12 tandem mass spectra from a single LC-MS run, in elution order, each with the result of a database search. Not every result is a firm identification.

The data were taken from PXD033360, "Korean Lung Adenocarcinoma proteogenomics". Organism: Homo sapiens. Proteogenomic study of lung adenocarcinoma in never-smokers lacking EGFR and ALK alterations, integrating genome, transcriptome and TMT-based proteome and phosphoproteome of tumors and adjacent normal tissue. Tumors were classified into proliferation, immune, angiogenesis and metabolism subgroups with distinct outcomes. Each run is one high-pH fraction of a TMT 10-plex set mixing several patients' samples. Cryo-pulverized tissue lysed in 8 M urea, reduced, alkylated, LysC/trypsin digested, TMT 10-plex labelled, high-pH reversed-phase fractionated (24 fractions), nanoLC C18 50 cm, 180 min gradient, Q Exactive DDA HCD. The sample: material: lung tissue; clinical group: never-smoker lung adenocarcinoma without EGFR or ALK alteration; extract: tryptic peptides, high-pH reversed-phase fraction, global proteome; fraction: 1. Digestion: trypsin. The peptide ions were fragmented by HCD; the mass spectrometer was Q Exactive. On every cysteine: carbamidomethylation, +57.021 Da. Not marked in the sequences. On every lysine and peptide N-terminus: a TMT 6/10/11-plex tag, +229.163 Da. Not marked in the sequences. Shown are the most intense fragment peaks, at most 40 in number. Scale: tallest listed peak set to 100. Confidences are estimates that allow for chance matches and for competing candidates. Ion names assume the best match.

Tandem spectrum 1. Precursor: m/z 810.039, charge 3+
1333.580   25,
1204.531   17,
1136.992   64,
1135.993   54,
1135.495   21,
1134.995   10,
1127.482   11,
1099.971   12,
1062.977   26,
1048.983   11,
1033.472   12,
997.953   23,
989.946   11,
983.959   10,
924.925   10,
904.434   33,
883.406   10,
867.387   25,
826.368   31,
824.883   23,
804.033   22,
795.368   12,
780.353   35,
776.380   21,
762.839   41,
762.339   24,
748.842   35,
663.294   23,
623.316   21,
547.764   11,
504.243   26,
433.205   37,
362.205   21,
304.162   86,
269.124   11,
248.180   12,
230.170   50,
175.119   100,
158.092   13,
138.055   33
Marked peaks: 175.119 (y1 +R); 304.162 (y2 +E); 433.205 (y3 +E); 663.294 (y5 +TE); 776.380 (y6 +L); 904.434 (y7 +Q); 1033.472 (y8 +E); 1204.531 (y10 +GN); 1333.580 (y11 +E); 504.243 (b2 +CN); 780.353 (b4 +FE); 867.387 (b5 +S); 547.764 (b7++ +AR); 762.339 (b11++); 826.368 (b12++ +Q); 997.953 (b15++ +LTE); 158.092 (y1-NH3); 924.925 (b14-NH3++); 362.205 (a1); 623.316 (a3); 804.033 (prec-NH3+++); 230.170 (tag ion); 762.839 (b11++ isotope)
Best hit: CNFESAREGNEQLTEEER with an M+1 precursor - 99%

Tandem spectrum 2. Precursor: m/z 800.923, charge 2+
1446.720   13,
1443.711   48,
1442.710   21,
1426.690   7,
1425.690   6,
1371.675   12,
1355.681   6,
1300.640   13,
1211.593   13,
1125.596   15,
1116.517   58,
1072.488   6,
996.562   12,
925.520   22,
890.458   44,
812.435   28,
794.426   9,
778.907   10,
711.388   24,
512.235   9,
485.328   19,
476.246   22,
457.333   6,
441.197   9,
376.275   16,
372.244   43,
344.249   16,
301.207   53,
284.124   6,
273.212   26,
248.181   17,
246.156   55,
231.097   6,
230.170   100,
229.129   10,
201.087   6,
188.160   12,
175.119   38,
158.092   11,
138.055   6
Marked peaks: 175.119 (y1 +R); 246.156 (y2 +A); 476.246 (y4 +TE); 890.458 (y8); 1116.517 (y10 +ED[-18.0106]); 1300.640 (y12 +AL); 301.207 (b1 +A); 372.244 (b2 +A); 485.328 (b3 +L); 711.388 (b5 +ED[-18.0106]); 812.435 (b6 +T); 925.520 (b7 +L); 996.562 (b8 +A); 1125.596 (b9 +E); 1355.681 (b11 +TE); 158.092 (y1-NH3); 229.129 (y2-NH3); 1211.593 (y11-H2O); 794.426 (b6-H2O); 273.212 (a1); 344.249 (a2); 457.333 (a3); 201.087 (AE internal); 231.097 (ET internal); 441.197 (LED[-18.0106]T internal); 230.170 (tag ion)
Best hit: AALED[-18.0106]TLAETEAR - 70%; AALE[-18.0106]DTLAETEAR - 15%

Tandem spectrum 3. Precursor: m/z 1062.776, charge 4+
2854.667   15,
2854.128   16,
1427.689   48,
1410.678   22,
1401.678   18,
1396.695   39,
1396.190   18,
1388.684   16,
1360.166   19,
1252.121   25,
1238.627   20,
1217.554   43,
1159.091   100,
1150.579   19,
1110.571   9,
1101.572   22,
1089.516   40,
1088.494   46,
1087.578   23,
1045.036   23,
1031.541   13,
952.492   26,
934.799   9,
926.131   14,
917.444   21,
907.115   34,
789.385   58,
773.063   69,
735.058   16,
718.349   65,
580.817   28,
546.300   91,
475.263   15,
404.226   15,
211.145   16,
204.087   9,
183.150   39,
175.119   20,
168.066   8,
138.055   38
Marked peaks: 175.119 (y1 +R); 404.226 (y4 +ASA); 475.263 (y5 +A); 546.300 (y6 +A); 718.349 (y8 +GD); 789.385 (y9 +A); 917.444 (y10 +Q); 1217.554 (y13 +EGN); 1427.689 (y15 +PI); 580.817 (b7++); 952.492 (b14++); 1045.036 (b16++ +GQ); 1101.572 (b17++ +L); 1159.091 (b18++ +N[+0.9840]); 773.063 (b18+++); 1252.121 (b20++ +GE); 1150.579 (b18-NH3++); 1401.678 (b23-NH3++); 183.150 (PI-CO internal); 211.145 (PI internal)
Best hit: FREIQQELSSGRNEGQLN[+0.9840]GETNTPIEGNQAGDAAASAR with an M+2 precursor - 85%

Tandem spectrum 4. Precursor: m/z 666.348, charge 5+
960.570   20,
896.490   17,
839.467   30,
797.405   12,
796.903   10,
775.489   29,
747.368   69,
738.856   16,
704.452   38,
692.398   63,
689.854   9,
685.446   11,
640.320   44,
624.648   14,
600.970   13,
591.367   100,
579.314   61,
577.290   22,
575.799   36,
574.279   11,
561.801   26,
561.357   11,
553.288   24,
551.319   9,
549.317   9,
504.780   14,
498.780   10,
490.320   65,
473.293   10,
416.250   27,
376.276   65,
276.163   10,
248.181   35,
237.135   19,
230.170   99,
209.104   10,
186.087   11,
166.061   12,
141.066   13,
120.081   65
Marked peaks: 376.276 (y1 +K); 490.320 (y2 +N); 591.367 (y3 +T); 704.452 (y4 +L); 775.489 (y5 +A); 960.570 (y7 +GQ); 549.317 (y8++ +H); 416.250 (b1 +W); 579.314 (b2 +Y); 692.398 (b3 +L); 839.467 (b4 +F); 896.490 (b5 +G); 473.293 (y2-NH3); 551.319 (a2); 186.087 (GQ internal); 209.104 (HA internal); 237.135 (VH internal); 120.081 (F immonium); 230.170 (tag ion)
Best hit: WYLFGM[+15.9949]GNEVDVHAAFFHGQALTNK with an M+1 precursor - 85%; WYLFGM[+15.9949]GN[+0.9840]EVDVHAAFFHGQALTNK - 5%

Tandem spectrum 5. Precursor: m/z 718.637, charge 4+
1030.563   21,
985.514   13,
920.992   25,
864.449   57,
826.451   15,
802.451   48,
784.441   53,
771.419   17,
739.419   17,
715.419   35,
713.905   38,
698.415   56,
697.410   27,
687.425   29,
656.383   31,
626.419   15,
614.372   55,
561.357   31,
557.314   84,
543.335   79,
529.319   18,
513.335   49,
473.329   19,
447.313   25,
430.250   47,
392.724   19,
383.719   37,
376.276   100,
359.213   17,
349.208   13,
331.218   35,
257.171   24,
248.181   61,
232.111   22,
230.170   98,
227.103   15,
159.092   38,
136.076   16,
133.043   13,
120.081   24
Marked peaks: 376.276 (y1 +K); 513.335 (y2 +H); 257.171 (y2++); 626.419 (y3 +L); 713.905 (y9++); 771.419 (y10++ +D); 864.449 (y12++ +GE); 920.992 (y13++ +L); 985.514 (y14++ +E); 359.213 (b1 +E); 430.250 (b2 +A); 543.335 (b3 +I); 614.372 (b4 +A); 715.419 (b5 +T); 802.451 (b6 +S); 1030.563 (b8 +VE); 697.410 (b5-H2O); 784.441 (b6-H2O); 331.218 (a1); 687.425 (a5); 159.092 (W immonium); 230.170 (tag ion); 698.415 (b5-H2O isotope)
Best hit: EAIATSVELGEDWERTEVLHK with an M+1 precursor - 99%

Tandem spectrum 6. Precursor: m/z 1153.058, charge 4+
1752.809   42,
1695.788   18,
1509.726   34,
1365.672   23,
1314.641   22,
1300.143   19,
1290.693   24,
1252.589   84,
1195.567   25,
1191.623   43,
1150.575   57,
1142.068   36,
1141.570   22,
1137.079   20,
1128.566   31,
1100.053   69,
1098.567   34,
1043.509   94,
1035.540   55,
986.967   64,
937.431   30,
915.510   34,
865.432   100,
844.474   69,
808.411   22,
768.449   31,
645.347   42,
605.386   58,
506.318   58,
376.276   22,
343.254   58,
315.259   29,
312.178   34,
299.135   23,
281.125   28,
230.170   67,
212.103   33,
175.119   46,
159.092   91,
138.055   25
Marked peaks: 175.119 (y1 +R); 312.178 (y2 +H); 645.347 (y5 +GYL); 808.411 (y6 +Y); 865.432 (y7 +G); 1035.540 (y9 +GI); 1195.567 (y10 +C); 1252.589 (y11 +G); 1365.672 (y12 +L); 1509.726 (y14 +GS); 1695.788 (y16 +GE); 1752.809 (y17 +G); 343.254 (b1 +L); 506.318 (b2 +Y); 605.386 (b3 +V); 768.449 (b4 +Y); 1098.567 (b7 +NTD); 1314.641 (b9 +TD); 937.431 (b13++); 986.967 (b14++ +V); 1043.509 (b15++ +I); 1100.053 (b16++ +I); 1150.575 (b17++ +T); 1141.570 (b17-H2O++); 1142.068 (b17-NH3++); 315.259 (a1); 212.103 (PN internal); 281.125 (PNS-H2O internal); 299.135 (PNS internal); 159.092 (W immonium); 230.170 (tag ion)
Best hit: LYVYNTDTDNCREVIITPNSAWGGEGSLGCGIGYGYLHR with an M+2 precursor - 90%; LYVYNTDTDNCREVIITPN[+0.9840]SAWGGEGSLGCGIGYGYLHR with an M+1 precursor - 5%

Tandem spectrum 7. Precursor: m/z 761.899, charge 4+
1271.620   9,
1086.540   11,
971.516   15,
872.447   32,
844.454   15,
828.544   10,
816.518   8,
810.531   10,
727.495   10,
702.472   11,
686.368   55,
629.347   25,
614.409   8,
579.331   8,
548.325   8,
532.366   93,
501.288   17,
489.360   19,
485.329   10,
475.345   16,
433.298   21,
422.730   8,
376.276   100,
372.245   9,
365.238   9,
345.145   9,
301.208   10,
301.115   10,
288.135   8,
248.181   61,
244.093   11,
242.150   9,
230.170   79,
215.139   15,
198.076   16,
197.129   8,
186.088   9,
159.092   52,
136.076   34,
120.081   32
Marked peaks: 376.276 (y1 +K); 475.345 (y2 +V); 532.366 (y3 +G); 702.472 (y5 +GI); 816.518 (y6 +N); 301.208 (b1 +A); 372.245 (b2 +A); 501.288 (b3 +E); 629.347 (b4 +Q); 686.368 (b5 +G); 872.447 (b6 +W); 971.516 (b7 +V); 1086.540 (b8 +D); 1271.620 (b10 +GQ); 844.454 (a6); 186.088 (QG internal); 242.150 (QL internal); 301.115 (DGQ internal); 136.076 (Y immonium); 159.092 (W immonium); 230.170 (tag ion)
Best hit: AAEQGWVDGQLQLGSMYYNGIGVK with an M+2 precursor - 95%

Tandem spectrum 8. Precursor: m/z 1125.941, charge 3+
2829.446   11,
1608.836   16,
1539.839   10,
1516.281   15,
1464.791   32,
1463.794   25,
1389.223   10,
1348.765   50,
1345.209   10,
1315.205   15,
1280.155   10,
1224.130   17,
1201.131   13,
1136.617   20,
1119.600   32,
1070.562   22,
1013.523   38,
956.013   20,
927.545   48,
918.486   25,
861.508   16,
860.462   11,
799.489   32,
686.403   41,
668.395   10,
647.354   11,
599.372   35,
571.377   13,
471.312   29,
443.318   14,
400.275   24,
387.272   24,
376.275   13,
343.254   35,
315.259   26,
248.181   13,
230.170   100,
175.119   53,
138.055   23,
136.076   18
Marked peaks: 175.119 (y1 +R); 387.272 (y3 +LV); 647.354 (y5 +ME); 860.462 (y7 +NV); 1136.617 (y9 +YL); 1348.765 (y11 +LV); 1463.794 (y12 +D); 918.486 (y15++ +RTD); 1224.130 (y21++); 1516.281 (y27++); 343.254 (b1 +L); 400.275 (b2 +G); 471.312 (b3 +A); 599.372 (b4 +Q); 686.403 (b5 +S); 799.489 (b6 +I); 927.545 (b7 +Q); 956.013 (b16++); 1013.523 (b17++ +D); 1119.600 (b19++ +LV); 1201.131 (b20++ +Y); 668.395 (b5-H2O); 315.259 (a1); 443.318 (a3); 571.377 (a4); 136.076 (Y immonium); 230.170 (tag ion); 1464.791 (y12 isotope)
Best hit: LGAQSIQPTANLDRTDDLVYLNVMELVR with an M+2 precursor - 99%

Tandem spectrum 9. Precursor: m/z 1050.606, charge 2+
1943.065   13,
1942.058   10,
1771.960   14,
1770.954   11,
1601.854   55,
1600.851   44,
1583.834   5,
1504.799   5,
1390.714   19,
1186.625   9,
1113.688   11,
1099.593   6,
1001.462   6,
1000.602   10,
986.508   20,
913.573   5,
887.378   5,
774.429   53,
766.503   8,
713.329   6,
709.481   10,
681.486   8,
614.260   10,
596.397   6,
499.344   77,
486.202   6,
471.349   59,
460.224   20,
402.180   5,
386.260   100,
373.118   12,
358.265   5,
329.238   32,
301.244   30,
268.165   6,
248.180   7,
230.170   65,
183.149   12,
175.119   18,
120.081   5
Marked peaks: 175.119 (y1 +R); 774.429 (y6); 986.508 (y8 +PD); 1099.593 (y9 +L); 1186.625 (y10 +S); 1390.714 (y12 +GF); 1600.851 (y14 +PI); 1770.954 (y16 +GL); 329.238 (b1 +V); 386.260 (b2 +G); 499.344 (b3 +L); 596.397 (b4 +P); 709.481 (b5 +I); 766.503 (b6 +G); 913.573 (b7 +F); 1000.602 (b8 +S); 1113.688 (b9 +L); 1583.834 (y14-NH3); 301.244 (a1); 358.265 (a2); 471.349 (a3); 681.486 (a5); 268.165 (GLP internal); 373.118 (PDC internal); 402.180 (CLQ internal); 486.202 (LPDC internal); 614.260 (PDCLQ internal); 713.329 (PDCLQV internal); 120.081 (F immonium); 230.170 (tag ion); 1601.854 (y14 isotope); 1771.960 (y16 isotope)
Best hit: VGLPIGFSLPDCLQVVR with an M+1 precursor - 90%

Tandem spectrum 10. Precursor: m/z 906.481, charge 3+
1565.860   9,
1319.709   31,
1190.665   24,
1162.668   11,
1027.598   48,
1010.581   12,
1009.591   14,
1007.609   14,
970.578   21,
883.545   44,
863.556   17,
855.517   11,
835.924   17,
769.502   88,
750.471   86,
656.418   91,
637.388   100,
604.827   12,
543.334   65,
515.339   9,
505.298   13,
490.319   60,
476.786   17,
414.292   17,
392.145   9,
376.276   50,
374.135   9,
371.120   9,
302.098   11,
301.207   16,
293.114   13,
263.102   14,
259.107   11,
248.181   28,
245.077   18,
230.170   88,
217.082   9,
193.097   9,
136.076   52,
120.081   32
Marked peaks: 376.276 (y1 +K); 490.319 (y2 +N); 637.388 (y3 +F); 750.471 (y4 +I); 863.556 (y5 +I); 1007.609 (y7 +GS); 301.207 (b1 +A); 414.292 (b2 +L); 543.334 (b3 +E); 656.418 (b4 +L); 769.502 (b5 +L); 883.545 (b6 +N); 970.578 (b7 +S); 1027.598 (b8 +G); 1190.665 (b9 +Y); 1319.709 (b10 +E); 1009.591 (b8-H2O); 1010.581 (b8-NH3); 515.339 (a3); 1162.668 (a9); 217.082 (DE-CO internal); 245.077 (DE internal); 263.102 (FD internal); 293.114 (YE internal); 302.098 (DEG internal); 374.135 (EFD-H2O internal); 392.145 (EFD internal); 120.081 (F immonium); 136.076 (Y immonium); 230.170 (tag ion)
Best hit: ALELLNSGYEFDEGSIIFNK - 99%

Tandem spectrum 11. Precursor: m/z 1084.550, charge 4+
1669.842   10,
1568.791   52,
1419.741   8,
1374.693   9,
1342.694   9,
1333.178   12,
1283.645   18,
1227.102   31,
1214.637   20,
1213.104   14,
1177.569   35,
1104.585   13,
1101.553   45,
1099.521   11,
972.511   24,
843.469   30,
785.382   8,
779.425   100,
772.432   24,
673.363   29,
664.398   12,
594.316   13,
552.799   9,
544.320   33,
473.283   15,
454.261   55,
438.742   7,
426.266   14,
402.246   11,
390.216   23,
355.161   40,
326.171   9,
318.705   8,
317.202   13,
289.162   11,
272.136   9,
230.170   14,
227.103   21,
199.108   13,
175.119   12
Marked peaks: 175.119 (y1 +R); 289.162 (y2 +N); 402.246 (y3 +I); 473.283 (y4 +A); 544.320 (y5 +A); 673.363 (y6 +E); 772.432 (y7 +V); 843.469 (y8 +A); 972.511 (y9 +E); 1101.553 (y10 +E); 1214.637 (y11 +I); 1342.694 (y12 +Q); 1568.791 (y14 +PE); 1669.842 (y15 +T); 317.202 (b1 +S); 454.261 (b2 +H); 664.398 (b4 +PL); 779.425 (b5 +D); 390.216 (b5++); 438.742 (b6++ +P); 1104.585 (b8 +ID); 552.799 (b8++); 1419.741 (b11 +TVD); 1099.521 (b17++); 1177.569 (b19++ +VG); 785.382 (b19+++); 1227.102 (b20++ +V); 1283.645 (b21++ +I); 1333.178 (b22++ +V); 272.136 (y2-NH3); 594.316 (b9-H2O++); 1374.693 (b23-H2O++); 426.266 (a2); 199.108 (TP internal); 227.103 (PE internal); 326.171 (PLD internal); 355.161 (PEQ internal); 230.170 (tag ion)
Best hit: SHPLDPIDTVDFERECGVGVIVTPEQIEEAVEAAINR with an M+1 precursor - 99%

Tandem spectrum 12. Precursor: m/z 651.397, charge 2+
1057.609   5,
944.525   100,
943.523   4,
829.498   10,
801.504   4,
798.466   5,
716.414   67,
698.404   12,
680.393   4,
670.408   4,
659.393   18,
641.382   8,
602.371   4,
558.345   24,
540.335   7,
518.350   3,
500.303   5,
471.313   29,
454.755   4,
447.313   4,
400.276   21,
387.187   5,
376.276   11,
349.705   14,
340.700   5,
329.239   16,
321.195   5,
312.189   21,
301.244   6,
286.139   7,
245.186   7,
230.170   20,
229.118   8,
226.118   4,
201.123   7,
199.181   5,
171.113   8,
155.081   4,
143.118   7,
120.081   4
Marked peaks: 245.186 (y2 +LL); 329.239 (b1 +V); 400.276 (b2 +A); 471.313 (b3 +A); 558.345 (b4 +S); 659.393 (b5 +T); 716.414 (b6 +G); 829.498 (b7 +I); 944.525 (b8 +D); 1057.609 (b9 +L); 540.335 (b4-H2O); 641.382 (b5-H2O); 698.404 (b6-H2O); 301.244 (a1); 801.504 (a7); 143.118 (GI-CO internal); 171.113 (GI internal); 201.123 (ID-CO internal); 229.118 (ID internal); 286.139 (GID internal); 387.187 (TGID internal); 230.170 (tag ion)
Best hit: VAASTGIDLLL - 99%